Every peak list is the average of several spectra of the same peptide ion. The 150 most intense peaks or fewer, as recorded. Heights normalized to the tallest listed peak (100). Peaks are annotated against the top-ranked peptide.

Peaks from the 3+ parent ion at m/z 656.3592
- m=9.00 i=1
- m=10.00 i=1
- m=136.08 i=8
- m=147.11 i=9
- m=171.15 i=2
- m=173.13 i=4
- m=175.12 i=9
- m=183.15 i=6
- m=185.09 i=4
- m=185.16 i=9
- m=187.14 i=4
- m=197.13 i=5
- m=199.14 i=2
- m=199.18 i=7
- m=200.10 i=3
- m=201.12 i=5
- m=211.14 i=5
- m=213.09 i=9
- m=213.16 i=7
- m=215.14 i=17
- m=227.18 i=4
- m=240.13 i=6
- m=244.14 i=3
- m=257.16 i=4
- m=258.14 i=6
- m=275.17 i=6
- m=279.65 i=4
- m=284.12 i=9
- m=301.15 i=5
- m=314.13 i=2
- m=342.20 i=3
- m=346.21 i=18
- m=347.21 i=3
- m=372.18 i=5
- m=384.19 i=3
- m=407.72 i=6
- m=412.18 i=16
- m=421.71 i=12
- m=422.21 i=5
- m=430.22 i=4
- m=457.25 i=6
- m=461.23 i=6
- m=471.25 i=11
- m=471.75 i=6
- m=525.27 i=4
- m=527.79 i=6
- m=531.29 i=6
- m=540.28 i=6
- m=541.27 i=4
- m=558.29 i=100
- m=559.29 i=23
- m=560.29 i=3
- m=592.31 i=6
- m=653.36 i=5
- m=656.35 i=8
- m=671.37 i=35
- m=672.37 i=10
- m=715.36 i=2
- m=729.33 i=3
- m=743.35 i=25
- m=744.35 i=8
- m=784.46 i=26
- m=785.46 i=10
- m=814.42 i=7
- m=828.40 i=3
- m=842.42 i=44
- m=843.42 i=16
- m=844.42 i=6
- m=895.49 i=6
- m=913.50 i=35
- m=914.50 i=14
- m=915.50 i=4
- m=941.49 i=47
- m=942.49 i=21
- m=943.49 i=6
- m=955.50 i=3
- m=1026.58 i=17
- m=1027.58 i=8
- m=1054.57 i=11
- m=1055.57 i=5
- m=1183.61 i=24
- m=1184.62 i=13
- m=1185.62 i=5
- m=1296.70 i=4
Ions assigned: y1 +K 147.11, y2 +Q 275.17, y3 +A 346.21, y4 +D 461.23, y5 +P 558.29, y5++ 279.65, y6 +L 671.37, y7 +I 784.46, y8 +E 913.50, y8++ 457.25, y9 +L 1026.58, b3 +LC[Carbamidomethyl]R 430.22, b6 +PSE 743.35, b6++ 372.18, b7 +V 842.42, b7++ 421.71, b8 +V 941.49, b8++ 471.25, b9 +L 1054.57, b9++ 527.79, b10 +E 1183.61, b10++ 592.31, b11 +I 1296.70, y2-H2O 257.16, y2-NH3 258.14, y5-H2O 540.28, y5-NH3 541.27, y6-H2O 653.36, y8-H2O 895.49, a6 715.36, a7 814.42, parent+++ 656.35, VV-CO internal 171.15, LP-CO internal 183.15, PS internal 185.09, VL-CO internal 185.16, VV internal 199.14, IL-CO internal 199.18, AQ internal 200.10, LP internal 211.14, PD internal 213.09, VL internal 213.16, IL internal 227.18, PDA internal 284.12, PSE internal 314.13, VLE internal 342.20, PDAQ internal 412.18, y3 13C 347.21, b7++ 13C 422.21, b8++ 13C 471.75, y5 13C 559.29, y5 13C2 560.29, y6 13C 672.37, b6 13C 744.35, y7 13C 785.46, b7 13C 843.42, b7 13C2 844.42, y8 13C 914.50, y8 13C2 915.50, b8 13C 942.49, b8 13C2 943.49, y9 13C 1027.58, b9 13C 1055.57, b10 13C 1184.62, b10 13C2 1185.62
Putative IDs:
* LC[Carbamidomethyl]RPSEVVLEILPDAQK [99%]
Chemical formula: C86H147N23O27S; Matched intensity: 89%; Bonds covered: 12 of 16; Source protein: Arsenate reductase (arsC, P0AB96); Position in protein: 105-121; Protein's organism: Escherichia coli; Residues the ladder does not order: L1-R3, P4-E6

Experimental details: The analysed material came from Escherichia coli. Fragmentation was carried out by HCD.